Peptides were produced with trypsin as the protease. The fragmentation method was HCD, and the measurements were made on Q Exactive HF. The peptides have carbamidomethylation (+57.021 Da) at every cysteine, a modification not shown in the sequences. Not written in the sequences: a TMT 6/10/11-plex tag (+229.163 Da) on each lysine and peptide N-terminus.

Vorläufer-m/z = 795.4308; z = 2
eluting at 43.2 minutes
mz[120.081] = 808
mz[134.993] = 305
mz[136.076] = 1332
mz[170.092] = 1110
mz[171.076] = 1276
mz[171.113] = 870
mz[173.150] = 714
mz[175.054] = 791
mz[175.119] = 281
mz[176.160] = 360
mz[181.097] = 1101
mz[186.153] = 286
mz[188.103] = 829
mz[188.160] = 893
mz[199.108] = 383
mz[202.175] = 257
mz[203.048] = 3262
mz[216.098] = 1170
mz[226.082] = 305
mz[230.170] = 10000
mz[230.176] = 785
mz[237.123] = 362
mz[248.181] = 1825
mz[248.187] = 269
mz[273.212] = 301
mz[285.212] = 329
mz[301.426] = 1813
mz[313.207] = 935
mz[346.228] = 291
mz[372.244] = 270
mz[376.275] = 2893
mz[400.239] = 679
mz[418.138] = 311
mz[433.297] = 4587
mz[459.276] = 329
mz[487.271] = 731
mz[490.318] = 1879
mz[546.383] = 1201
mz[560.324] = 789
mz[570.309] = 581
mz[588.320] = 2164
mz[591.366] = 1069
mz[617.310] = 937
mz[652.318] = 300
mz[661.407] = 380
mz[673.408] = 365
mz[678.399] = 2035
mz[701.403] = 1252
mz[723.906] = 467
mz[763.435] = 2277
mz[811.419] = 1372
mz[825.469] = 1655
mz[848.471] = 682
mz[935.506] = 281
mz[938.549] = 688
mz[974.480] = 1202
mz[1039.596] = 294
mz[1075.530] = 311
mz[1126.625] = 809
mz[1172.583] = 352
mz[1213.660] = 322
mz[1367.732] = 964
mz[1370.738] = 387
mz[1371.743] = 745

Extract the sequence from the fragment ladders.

In neutral form, the 2+ precursor at m/z 795.4308 has a mass of 1588.847 Da.

y-ion ladder, read starting at the C-terminus, from H2O plus a proton (19.018):
y1 376.275: +357.257 = K(+229.16)
y2 433.297: +57.022 = G
y3 490.318: +57.021 = G
y4 591.366: +101.048 = T
y5 678.399: +87.033 = S
y6 825.469: +147.070 = F
y7 938.549: +113.080 = L/I
y8 1039.596: +101.047 = T
y9 1126.625: +87.029 = S
y10 1213.660: +87.035 = S
Between the last y ion and the whole peptide (MH+): 376.19 = M(+15.99) with the terminal +229.16

The peptide comes out as M[Oxidation]SSTIFSTGGK, calculated mass 1588.854 Da. The steps do not tell L from I, so the letters chosen there are not shown by the ladders.

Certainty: fairly high, 90%
Peak annotations: 230.17 [cleaved tag], 433.30 [y2], 376.28 [y1], 763.44 [precursor-CH4SO++], 588.32 [b4-CH4SO], 678.40 [y5], 490.32 [y3], 825.47 [y6], 701.40 [b5-CH4SO], 216.10 [int. TGG], 591.37 [y4], 1126.63 [y9], 120.08 [immonium F], 487.27 [b3-CH4SO], 938.55 [y7], 848.47 [b6-CH4SO], 400.24 [b2-CH4SO], 1213.66 [y10], 652.32 [b4], 1039.60 [y8], 935.51 [b7-CH4SO]